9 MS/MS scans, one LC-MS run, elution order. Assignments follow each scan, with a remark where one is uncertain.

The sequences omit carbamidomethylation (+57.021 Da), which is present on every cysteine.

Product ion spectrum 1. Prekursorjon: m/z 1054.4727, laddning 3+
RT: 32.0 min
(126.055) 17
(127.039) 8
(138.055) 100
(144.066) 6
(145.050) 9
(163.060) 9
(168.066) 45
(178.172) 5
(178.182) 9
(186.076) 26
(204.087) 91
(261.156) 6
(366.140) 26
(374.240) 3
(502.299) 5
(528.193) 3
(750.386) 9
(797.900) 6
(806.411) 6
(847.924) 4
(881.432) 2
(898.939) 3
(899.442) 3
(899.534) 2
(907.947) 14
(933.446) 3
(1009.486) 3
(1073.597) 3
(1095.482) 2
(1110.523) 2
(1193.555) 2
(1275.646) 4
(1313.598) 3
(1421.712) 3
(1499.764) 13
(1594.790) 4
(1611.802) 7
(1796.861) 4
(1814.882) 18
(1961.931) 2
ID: EASNHSSGAGLVQINK with an N-glycan of about 1550 Da, composition not settled
How sure: 0.90
What each peak is: 261.156: y2, 374.240: y3, 502.299: y4, 899.534: y9, 1073.597: y11, 1110.523: b12, 138.055: HexNAc fragment, 144.066: HexNAc fragment, 168.066: HexNAc-2H2O, 186.076: HexNAc-H2O, 204.087: HexNAc, 366.140: HexHexNAc, 528.193: Hex2HexNAc, 806.411: Y0++, 907.947: Y1++, 1009.486: Y2++, 1611.802: Y0, 1814.882: Y1

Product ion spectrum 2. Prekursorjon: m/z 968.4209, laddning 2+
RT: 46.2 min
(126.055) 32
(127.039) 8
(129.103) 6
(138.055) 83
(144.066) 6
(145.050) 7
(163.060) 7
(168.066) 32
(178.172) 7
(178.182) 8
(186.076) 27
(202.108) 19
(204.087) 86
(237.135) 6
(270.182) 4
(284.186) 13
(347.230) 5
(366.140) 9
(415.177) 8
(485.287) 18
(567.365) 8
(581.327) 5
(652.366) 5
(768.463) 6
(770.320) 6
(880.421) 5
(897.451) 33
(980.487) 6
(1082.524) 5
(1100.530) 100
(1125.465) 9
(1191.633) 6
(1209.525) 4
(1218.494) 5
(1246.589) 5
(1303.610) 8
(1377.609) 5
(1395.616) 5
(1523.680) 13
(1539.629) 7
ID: MN[Glycan:HexNAc2Hex3Fuc1]ASFSLK
How sure: 0.90
What each peak is: 347.230: y3, 581.327: y5, 652.366: y6, 129.103: y1-H2O, 138.055: HexNAc fragment, 144.066: HexNAc fragment, 168.066: HexNAc-2H2O, 186.076: HexNAc-H2O, 204.087: HexNAc, 366.140: HexHexNAc, 897.451: Y0, 1100.530: Y1, 1246.589: Y1+Fuc, 1303.610: Y2

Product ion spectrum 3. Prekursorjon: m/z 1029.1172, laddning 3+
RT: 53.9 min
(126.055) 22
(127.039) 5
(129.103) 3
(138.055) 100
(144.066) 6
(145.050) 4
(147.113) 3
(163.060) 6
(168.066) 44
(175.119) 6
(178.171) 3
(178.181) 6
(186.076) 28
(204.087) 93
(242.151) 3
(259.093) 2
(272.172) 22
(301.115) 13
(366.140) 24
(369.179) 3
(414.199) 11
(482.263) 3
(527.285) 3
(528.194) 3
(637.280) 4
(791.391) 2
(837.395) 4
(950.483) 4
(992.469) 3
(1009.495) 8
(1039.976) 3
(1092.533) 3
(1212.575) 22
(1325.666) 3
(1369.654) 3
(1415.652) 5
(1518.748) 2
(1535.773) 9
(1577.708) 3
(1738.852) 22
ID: DGQLLPSSNYSNIK with an N-glycan of about 1550 Da, composition not settled
How sure: 0.90
What each peak is: 147.113: y1, 1009.495: y9, 301.115: b3, 414.199: b4, 527.285: b5, 129.103: y1-H2O, 992.469: y9-NH3, 138.055: HexNAc fragment, 144.066: HexNAc fragment, 168.066: HexNAc-2H2O, 186.076: HexNAc-H2O, 204.087: HexNAc, 366.140: HexHexNAc, 528.194: Hex2HexNAc, 1535.773: Y0, 1738.852: Y1, 242.151: internal QL

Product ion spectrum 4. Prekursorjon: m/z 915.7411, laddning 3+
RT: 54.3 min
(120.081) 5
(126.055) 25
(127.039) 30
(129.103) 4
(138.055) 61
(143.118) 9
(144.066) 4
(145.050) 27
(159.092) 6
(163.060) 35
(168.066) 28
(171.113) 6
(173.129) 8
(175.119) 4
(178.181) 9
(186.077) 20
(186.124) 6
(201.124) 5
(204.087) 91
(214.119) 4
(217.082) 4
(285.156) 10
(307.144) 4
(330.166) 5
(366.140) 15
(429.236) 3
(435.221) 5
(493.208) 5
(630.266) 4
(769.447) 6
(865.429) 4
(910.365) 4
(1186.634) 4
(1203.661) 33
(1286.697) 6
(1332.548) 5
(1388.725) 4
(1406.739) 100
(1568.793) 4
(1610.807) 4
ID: SLEVLN[Glycan:HexNAc2Hex7]LSSNK isolated at M+1
How sure: 0.90
What each peak is: 435.221: y4, 201.124: b2, 330.166: b3, 429.236: b4, 769.447: b7, 129.103: y1-H2O, 173.129: a2, 138.055: HexNAc fragment, 144.066: HexNAc fragment, 168.066: HexNAc-2H2O, 186.077: HexNAc-H2O, 204.087: HexNAc, 366.140: HexHexNAc, 1203.661: Y0, 1406.739: Y1

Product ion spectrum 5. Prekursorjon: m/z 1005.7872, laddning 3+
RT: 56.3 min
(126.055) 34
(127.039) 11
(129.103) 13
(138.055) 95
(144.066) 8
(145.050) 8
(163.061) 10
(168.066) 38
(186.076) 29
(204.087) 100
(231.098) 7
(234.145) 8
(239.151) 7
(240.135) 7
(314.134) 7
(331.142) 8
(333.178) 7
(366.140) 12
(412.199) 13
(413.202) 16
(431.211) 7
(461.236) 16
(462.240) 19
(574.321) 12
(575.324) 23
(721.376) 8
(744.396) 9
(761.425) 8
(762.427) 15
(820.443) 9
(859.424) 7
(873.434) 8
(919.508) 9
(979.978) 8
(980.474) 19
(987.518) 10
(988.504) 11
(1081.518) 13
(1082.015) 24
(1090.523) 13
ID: no peptide assigned

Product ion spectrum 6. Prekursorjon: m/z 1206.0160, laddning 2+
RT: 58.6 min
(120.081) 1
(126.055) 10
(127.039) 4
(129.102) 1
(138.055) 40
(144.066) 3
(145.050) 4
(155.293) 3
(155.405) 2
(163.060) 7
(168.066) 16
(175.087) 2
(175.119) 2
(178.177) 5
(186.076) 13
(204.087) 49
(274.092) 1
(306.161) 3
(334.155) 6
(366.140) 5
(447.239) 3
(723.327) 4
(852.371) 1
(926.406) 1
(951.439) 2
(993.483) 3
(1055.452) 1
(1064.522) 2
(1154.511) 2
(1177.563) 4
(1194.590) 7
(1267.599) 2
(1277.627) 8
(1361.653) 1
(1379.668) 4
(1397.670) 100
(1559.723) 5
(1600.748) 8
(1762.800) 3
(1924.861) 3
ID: FWLVEGN[Glycan:HexNAc2Hex5]SSR
How sure: 0.90
What each peak is: 175.119: y1, 334.155: b2, 447.239: b3, 306.161: a2, 138.055: HexNAc fragment, 144.066: HexNAc fragment, 168.066: HexNAc-2H2O, 186.076: HexNAc-H2O, 204.087: HexNAc, 366.140: HexHexNAc, 1194.590: Y0, 1397.670: Y1, 1600.748: Y2, 1762.800: Y3, 1924.861: Y4, 120.081: imm F

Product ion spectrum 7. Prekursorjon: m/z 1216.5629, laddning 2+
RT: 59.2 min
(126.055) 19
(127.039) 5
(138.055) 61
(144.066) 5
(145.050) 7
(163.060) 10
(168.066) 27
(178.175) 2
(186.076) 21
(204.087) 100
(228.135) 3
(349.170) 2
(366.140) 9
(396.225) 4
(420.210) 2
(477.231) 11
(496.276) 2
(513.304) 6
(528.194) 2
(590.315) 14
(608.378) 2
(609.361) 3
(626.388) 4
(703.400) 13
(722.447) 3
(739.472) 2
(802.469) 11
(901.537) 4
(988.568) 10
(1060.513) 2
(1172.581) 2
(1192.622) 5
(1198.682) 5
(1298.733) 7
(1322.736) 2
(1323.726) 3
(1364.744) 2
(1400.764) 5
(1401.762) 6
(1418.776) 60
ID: unknown

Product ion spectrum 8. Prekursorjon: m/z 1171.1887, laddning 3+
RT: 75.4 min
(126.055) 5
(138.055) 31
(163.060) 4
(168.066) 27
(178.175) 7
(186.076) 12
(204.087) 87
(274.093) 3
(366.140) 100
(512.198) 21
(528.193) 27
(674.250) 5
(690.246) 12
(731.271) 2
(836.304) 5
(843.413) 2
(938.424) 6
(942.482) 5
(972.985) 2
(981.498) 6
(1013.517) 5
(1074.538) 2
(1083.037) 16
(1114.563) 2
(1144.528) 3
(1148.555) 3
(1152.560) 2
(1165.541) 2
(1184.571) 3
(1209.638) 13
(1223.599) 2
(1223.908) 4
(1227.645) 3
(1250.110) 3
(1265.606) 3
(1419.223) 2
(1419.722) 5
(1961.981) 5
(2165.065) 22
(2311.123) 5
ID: DVTVIEGEVATISCQVNK plus an N-glycan near 1550 Da; its composition is open
How sure: 0.90
What each peak is: 843.413: b8, 942.482: b9, 1013.517: b10, 1114.563: b11, 1227.645: b12, 1209.638: b12-H2O, 138.055: HexNAc fragment, 168.066: HexNAc-2H2O, 186.076: HexNAc-H2O, 204.087: HexNAc, 366.140: HexHexNAc, 512.198: HexHexNAcFuc, 528.193: Hex2HexNAc, 981.498: Y0++, 1083.037: Y1++, 1184.571: Y2++, 1265.606: Y3++, 1961.981: Y0, 2165.065: Y1, 2311.123: Y1+Fuc

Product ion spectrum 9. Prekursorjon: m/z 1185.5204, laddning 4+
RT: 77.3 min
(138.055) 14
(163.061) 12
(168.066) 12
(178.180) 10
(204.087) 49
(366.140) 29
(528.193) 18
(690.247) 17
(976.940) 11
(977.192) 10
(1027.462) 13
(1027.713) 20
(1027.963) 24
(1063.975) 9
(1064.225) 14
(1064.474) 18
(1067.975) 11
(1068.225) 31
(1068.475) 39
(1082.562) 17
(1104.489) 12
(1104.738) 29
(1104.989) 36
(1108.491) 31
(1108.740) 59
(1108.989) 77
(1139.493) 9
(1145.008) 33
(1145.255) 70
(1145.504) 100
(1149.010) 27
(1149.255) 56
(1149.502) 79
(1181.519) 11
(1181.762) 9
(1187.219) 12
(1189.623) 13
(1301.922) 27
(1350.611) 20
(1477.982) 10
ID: unknown

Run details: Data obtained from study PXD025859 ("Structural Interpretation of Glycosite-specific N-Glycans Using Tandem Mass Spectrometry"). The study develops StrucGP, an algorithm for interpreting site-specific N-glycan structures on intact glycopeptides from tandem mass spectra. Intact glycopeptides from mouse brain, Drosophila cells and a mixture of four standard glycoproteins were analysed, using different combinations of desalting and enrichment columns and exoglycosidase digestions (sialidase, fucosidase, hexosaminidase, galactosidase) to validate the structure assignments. Experimental condition: organism: Mus musculus; material: brain; treatment: hexosaminidase. Proteins were cut into peptides with trypsin. The measurements used Orbitrap Fusion Lumos as the mass spectrometer and HCD for fragmentation.